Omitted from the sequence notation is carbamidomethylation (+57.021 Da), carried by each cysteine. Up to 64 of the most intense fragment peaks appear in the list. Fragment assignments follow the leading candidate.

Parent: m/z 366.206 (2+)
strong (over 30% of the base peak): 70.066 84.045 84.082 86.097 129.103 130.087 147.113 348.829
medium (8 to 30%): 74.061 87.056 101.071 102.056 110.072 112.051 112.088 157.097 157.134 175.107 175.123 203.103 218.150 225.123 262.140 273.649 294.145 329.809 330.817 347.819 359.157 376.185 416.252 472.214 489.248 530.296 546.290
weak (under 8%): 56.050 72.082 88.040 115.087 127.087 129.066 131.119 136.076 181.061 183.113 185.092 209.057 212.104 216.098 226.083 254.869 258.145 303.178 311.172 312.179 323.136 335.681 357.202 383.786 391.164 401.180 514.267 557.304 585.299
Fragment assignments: [(147.113, "y1"), (546.290, "y5"), (273.649, "y5++"), (585.299, "b6"), (129.103, "y1-H2O"), (130.087, "y1-NH3"), (258.145, "y2-H2O"), (311.172, "b4-NH3"), (557.304, "a6"), (357.202, "prec-H2O++"), (84.045, "imm E-H2O"), (84.082, "imm K-NH3"), (101.071, "imm Q"), (102.056, "imm E")]
Top hit: KGAAQEK (30%); or another sequence or form (70%)
Neutral mass: 730.397 Da

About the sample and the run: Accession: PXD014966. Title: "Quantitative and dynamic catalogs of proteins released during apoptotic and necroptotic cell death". Species of origin: Homo sapiens. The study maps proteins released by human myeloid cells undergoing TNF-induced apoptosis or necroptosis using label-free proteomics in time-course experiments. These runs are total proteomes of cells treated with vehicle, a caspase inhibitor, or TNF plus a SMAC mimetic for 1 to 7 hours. Experimental condition: treatment: vehicle (DMSO); time: 7 h; method: label-free. Proteins were cut into peptides with trypsin. Fragmentation was done with HCD.